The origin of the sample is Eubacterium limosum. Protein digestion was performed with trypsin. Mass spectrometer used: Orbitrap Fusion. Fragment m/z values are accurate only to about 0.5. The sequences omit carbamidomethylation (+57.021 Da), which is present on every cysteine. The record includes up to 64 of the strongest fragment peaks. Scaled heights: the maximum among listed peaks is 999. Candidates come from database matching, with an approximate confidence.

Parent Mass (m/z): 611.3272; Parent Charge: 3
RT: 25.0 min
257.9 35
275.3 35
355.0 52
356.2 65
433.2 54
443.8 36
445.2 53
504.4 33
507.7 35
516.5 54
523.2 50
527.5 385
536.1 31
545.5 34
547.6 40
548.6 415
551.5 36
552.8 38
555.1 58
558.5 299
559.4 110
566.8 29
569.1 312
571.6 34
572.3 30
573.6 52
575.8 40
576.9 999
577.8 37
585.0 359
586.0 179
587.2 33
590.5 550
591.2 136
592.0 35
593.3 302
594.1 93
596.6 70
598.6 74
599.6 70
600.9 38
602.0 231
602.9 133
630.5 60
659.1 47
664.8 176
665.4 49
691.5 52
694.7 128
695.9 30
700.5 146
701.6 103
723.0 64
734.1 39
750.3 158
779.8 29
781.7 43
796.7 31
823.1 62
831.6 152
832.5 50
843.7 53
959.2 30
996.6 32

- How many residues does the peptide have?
  20 residues.

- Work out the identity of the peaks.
  275.3 = y2, 445.2 = y4, 443.8 = y10++, 507.7 = y12++, 664.8 = y15++, 700.5 = y16++, 750.3 = y17++, 831.6 = y18++, 433.2 = b4, 504.4 = b5, 591.2 = b6, 602.0 = b14++, 694.7 = b16++

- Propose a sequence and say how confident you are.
  GIYVASVQAGGGAANAGIQK
Assignment confidence: 0.99

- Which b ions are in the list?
  b4, b5, b6, b14 and b16.

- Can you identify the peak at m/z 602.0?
  m/z 602.0: b14++, the first 14 residues (GIYVASVQAGGGAA), charge 2+.

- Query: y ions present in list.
  y2, y4, y10, y12, y15, y16, y17 and y18.